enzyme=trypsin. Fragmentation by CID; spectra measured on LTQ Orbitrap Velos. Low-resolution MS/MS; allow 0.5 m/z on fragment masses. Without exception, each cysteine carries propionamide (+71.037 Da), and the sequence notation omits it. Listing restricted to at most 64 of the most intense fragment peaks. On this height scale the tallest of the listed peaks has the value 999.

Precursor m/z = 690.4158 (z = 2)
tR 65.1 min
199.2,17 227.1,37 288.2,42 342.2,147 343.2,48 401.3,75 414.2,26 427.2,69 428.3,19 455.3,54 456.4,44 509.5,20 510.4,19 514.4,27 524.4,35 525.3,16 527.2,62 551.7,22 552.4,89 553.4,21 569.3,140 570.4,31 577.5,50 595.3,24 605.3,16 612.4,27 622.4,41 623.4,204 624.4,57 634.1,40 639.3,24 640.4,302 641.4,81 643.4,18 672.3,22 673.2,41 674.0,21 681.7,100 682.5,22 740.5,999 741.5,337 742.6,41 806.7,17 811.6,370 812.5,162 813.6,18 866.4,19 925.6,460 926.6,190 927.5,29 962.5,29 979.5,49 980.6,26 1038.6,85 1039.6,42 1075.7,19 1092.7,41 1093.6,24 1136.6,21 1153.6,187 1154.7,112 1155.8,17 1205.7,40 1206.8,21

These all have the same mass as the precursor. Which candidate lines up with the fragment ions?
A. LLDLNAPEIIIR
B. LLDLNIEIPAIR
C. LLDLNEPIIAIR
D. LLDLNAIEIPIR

Selected: A, LLDLNAPEIIIR.

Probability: 0.99
Matched peaks:
y(6) 740.5
y(8) 925.6
y(7) 811.6
y(6) 13C 741.5
b(6) 640.4
b(6)-NH3 623.4
y(8) 13C 926.6
y(10) 1153.6
y(7) 13C 812.5
b(3) 342.2
b(5) 569.3
y(10) 13C 1154.7
precursor-H2O 2+ 681.7
b(5)-NH3 552.4
y(9) 1038.6
b(6) 13C 641.4
y(3) 401.3
a(4) 427.2
b(6)-NH3 13C 624.4
b(4) 455.3
y(10) 2+ 577.5
b(9) 979.5
y(2) 288.2
y(9) 13C 1039.6
b(10) 1092.7
b(6)-H2O 622.4
b(11) 1205.7
b(2) 227.1
b(5) 13C 570.4
b(9)-NH3 962.5
a(6) 612.4
y(4) 514.4
b(9) 13C 980.6
b(10) 13C 1093.6
b(5)-NH3 13C 553.4
b(11) 13C 1206.8
y(10)-NH3 1136.6
b(8) 866.4
y(5) 643.4
a(2) 199.2